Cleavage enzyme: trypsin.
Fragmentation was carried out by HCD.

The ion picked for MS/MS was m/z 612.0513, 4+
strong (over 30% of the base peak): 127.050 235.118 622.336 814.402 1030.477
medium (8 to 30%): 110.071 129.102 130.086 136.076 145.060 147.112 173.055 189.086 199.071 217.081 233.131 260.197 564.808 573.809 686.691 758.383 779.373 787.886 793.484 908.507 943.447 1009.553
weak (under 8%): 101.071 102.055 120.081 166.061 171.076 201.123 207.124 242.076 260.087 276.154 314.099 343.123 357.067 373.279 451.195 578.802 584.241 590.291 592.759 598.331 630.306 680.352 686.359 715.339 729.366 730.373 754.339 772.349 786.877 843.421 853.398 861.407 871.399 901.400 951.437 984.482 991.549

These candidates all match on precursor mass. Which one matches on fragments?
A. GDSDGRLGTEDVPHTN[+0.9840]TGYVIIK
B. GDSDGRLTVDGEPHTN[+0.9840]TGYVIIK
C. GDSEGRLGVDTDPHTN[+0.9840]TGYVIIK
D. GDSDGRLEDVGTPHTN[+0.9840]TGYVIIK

Answer: C
Ion matches (b and y): 12 for A, 12 for B, 17 for C and 12 for D.

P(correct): 0.99
Assigned peaks:
147.112,y1 +K
260.197,y2 +I
373.279,y3 +I
793.484,y7
908.507,y8 +N[+0.9840]
1009.553,y9 +T
573.809,y10^2+ +H
622.336,y11^2+ +P
730.373,y13^2+ +TD
787.886,y14^2+ +D
686.359,y19^3+
729.366,y20^3+ +E
758.383,y21^3+ +S
173.055,b2 +GD
260.087,b3 +S
715.339,b7
772.349,b8 +G
129.102,y1-18
130.086,y1-17
991.549,y9-18
564.808,y10-18^2+
779.373,y14-17^2+
242.076,b3-18
584.241,b6-18
754.339,b8-18
592.759,b12-18^2+
145.060,a2
189.086,int SE-28
199.071,int SE-18
207.124,int PH-28
217.081,int SE
235.118,int PH
451.195,int TDPH
102.055,imm. E
110.071,imm. H
136.076,imm. Y
686.691,y19^3+ isotope